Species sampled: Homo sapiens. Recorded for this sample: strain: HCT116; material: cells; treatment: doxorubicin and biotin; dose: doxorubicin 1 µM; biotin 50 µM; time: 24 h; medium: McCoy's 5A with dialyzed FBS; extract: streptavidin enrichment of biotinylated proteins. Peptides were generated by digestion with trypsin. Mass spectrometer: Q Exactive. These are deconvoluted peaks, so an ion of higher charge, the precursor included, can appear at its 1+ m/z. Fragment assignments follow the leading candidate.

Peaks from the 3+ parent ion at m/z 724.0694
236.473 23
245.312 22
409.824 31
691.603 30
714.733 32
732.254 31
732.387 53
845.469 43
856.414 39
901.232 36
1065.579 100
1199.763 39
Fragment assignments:
732.387 y7
845.469 y8
1065.579 b10
Candidates, best first:
* M(+15.99)LGILHDAVVFLIEQLSGAK - 0.60
* other - 0.40
Measured neutral mass: 2169.186 Da